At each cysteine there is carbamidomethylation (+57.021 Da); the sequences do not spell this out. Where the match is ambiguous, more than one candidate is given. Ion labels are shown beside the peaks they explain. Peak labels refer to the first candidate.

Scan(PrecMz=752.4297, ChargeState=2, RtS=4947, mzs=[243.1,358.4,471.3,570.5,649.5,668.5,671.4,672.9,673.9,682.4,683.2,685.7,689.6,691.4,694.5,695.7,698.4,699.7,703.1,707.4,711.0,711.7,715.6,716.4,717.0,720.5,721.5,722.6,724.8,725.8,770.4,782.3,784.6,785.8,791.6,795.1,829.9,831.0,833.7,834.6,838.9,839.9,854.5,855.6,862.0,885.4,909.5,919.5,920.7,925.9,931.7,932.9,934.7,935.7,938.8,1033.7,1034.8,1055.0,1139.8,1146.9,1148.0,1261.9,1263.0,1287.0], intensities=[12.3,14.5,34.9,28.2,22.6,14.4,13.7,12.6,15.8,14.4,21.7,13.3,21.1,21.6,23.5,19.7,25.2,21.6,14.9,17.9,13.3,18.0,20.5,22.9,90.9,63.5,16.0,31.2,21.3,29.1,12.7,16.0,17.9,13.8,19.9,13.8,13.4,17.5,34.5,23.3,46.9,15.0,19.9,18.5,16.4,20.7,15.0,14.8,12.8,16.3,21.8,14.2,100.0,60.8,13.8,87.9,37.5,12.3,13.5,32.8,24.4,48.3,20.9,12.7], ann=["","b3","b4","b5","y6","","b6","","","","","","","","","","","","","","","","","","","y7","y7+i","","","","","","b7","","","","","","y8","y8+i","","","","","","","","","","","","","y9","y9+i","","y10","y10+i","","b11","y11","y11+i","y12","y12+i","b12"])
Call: NKDIVTIANAVFAK
Posterior probability: 99%
Close rivals: none in contention
Formula: C68H114N18O20 | Monoisotopic mass: 1502.8457 Da | Precursor mass error: -0.6 ppm | Bonds covered: 9 of 13 | Order taken from the database: N1-K2, N9-V11, A13-K14

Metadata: Taxon: Gallus gallus. Conditions of this sample: strain: Lohmann Tradition laying hens; material: egg vitelline membrane; time: 0 days (freshly laid); treatment: none (freshly laid). The proteins underwent trypsin digestion. The instrument was LTQ Orbitrap Velos. Fragments were measured at unit resolution, so match them within 0.5 m/z.